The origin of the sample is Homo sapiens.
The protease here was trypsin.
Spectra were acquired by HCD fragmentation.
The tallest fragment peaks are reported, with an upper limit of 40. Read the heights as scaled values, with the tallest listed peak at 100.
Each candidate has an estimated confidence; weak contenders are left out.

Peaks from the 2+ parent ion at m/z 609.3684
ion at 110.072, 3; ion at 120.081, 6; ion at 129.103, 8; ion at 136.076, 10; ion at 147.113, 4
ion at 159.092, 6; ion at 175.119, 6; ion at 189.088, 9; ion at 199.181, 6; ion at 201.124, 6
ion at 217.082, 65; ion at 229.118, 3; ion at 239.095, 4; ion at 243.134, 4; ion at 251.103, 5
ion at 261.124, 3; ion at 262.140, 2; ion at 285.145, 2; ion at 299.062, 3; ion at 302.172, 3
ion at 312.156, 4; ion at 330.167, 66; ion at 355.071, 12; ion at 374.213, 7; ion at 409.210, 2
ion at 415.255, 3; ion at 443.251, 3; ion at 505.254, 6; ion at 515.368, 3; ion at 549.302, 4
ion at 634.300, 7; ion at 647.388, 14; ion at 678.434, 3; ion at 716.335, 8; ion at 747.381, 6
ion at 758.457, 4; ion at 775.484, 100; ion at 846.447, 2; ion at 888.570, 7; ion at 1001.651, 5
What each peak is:
ion	m/z
y1-H2O	129.103
Y immonium	136.076
y1	147.113
a2	189.088
b2	217.082
EL internal	243.134
PY internal	261.124
a3	302.172
b3-H2O	312.156
b3	330.167
a4	415.255
b4	443.251
y4	515.368
y5	678.434
y6-NH3	758.457
y6	775.484
y7	888.570
y8	1001.651
Peptide: SELIPYLVRK
Confidence: very strong
Other contenders: none in contention
Modifications: none; Chemical formula: C57H96N14O15; Cleavages seen: 6 of 9; From protein: Translation initiation factor eIF2B subunit gamma (EIF2B3, Q9NR50)